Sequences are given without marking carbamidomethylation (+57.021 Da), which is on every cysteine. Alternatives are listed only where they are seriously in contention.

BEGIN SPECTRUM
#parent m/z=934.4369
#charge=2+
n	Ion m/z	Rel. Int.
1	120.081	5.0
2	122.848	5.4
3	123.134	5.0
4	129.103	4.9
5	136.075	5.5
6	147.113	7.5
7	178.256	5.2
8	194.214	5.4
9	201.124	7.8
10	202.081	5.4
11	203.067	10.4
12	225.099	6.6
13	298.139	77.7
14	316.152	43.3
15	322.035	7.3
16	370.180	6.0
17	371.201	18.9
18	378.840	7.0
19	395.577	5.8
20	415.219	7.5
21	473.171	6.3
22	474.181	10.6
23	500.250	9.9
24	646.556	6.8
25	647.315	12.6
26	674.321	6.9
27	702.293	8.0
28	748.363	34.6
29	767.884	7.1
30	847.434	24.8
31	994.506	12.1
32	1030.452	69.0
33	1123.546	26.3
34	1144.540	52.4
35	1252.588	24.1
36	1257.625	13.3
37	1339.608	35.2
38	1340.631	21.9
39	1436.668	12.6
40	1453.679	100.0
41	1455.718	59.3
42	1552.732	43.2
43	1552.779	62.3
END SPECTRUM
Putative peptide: DSLVNSEEFVTFESHK 99%
Mods: none; Elemental formula: C82H122N20O30; Mass error: -2.3 ppm; Intensity explained: 57%; Precursor neutral mass: 1866.859 Da; Order taken from the database: D1-S2, S14-H15
Interpreted peaks:
120.081: imm F
129.103: y1-18
147.113: y1
201.124: internal SL
202.081: internal NS
203.067: b2
225.099: internal SH
298.139: b3-18
316.152: b3
371.201: y3
415.219: b4
500.250: y4
647.315: y5
748.363: y6
847.434: y7
994.506: y8
1123.546: y9
1252.588: y10
1339.608: y11
1453.679: y12
1552.732: y13

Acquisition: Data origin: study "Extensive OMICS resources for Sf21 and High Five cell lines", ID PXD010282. Organisms in this study: Spodoptera frugiperda and Trichoplusia ni. Conditions of this sample: strain: High Five; material: cells; extract: tryptic peptides, high pH reversed-phase prefractionated; method: MaxQuant Andromeda peak list, HCD FTMS. The protease here was trypsin. Where isotope peaks gave a fragment's charge, it was converted to its singly charged m/z.